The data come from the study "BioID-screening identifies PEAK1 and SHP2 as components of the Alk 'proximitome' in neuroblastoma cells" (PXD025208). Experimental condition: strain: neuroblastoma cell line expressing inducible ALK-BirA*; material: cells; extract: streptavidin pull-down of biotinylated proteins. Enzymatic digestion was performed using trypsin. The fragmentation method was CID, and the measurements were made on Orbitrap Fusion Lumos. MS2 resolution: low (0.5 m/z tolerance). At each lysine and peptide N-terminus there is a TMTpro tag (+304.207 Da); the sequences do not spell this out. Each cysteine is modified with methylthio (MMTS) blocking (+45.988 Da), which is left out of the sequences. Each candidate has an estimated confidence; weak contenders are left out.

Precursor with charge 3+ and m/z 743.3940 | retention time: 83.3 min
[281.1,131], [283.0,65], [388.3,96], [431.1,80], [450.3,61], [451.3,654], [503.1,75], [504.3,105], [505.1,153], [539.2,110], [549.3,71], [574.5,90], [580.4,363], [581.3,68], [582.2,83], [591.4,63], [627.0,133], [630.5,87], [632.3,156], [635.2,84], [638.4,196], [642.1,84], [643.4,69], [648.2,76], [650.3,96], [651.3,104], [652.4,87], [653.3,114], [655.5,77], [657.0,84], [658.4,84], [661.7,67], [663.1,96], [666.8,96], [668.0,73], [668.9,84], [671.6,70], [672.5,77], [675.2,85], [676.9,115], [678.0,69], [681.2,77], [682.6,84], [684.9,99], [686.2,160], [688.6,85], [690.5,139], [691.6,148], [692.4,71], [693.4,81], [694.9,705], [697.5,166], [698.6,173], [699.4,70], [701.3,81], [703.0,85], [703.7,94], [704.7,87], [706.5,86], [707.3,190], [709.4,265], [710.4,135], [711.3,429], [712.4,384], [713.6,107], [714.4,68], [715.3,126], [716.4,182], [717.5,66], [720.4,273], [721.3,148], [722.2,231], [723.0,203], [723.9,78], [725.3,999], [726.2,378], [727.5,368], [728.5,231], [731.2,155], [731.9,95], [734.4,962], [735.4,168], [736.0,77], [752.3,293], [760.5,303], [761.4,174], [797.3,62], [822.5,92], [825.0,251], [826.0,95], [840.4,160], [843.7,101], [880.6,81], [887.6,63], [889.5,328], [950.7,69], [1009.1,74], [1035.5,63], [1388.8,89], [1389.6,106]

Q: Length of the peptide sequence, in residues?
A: Number of residues: 13.

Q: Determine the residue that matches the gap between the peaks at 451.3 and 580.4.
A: A difference of 129.1 is observed; it matches glutamate (E), residue mass 129.0.

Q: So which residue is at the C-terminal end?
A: The residue is lysine (K).

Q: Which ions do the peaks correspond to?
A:
| m/z | ion |
|---|---|
| 451.3 | y(1) |
| 580.4 | y(2) |
| 709.4 | y(3) |
| 840.4 | y(4) |
| 632.3 | b(3) |
| 574.5 | b(7)(2+) |
| 638.4 | b(8)(2+) |
| 1388.8 | b(9) |
| 694.9 | b(9)(2+) |
| 825.0 | b(11)(2+) |
| 822.5 | y(4)-H2O |
| 880.6 | b(12)-H2O(2+) |
| 760.5 | b(4) or b(10)(2+) |
| 889.5 | b(5) or b(12)(2+) |
| 581.3 | y(2) isotope |
| 710.4 | y(3) isotope |

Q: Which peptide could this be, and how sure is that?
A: DLVQEEEQLMEEK, probability 99%

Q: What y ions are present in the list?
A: y1, y2, y3 and y4.